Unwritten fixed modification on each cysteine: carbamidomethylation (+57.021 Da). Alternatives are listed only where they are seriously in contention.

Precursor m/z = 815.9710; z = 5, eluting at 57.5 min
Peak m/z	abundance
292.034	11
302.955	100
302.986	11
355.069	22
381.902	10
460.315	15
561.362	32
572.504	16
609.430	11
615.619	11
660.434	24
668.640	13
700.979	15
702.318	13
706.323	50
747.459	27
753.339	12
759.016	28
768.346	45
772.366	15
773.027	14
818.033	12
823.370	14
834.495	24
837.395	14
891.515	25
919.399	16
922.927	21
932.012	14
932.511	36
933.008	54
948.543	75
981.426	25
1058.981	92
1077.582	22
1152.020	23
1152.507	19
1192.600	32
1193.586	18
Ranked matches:
* RLAESSKQDRENEEGDTGNWYSSDEDEGGSSVTSILK, 90%
Modified residues: none; Calculated mass: 4074.8162 Da; Error: +0.6 ppm; Matched intensity: 50%; Backbone bonds with an ion: 12 of 36; Protein: Zinc finger CCCH domain-containing protein 4 (ZC3H4, Q9UPT8); Residues: 786-822; Precursor neutral mass: 4074.819 Da; Order taken from the database: R1-D16, T17-N19, Y21-E25, S34-K37
Peak labels:
460.315 y4+
561.362 y5+
615.619 b16+++
660.434 y6+
706.323 b19+++
747.459 y7+
768.346 b20+++
834.495 y8+
891.515 y9+
922.927 b16++
948.543 y10+
1058.981 b19++
1077.582 y11+
1152.020 b20++
1192.600 y12+

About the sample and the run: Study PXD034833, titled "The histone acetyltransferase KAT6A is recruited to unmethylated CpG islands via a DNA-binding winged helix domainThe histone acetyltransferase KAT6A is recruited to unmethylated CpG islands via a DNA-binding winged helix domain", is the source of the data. Sampled organism(s): Homo sapiens. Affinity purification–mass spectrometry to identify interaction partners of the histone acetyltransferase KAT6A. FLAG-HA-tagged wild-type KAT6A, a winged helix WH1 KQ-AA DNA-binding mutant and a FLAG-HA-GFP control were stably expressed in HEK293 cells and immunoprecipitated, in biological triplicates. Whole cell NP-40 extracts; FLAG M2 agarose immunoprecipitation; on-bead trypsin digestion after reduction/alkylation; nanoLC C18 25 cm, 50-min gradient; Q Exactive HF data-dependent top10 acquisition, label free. Conditions of this sample: strain: HEK293; material: cells; extract: FLAG immunoprecipitation. Digestion of the proteins employed trypsin. The spectra come from Q Exactive HF, and fragmentation was by HCD.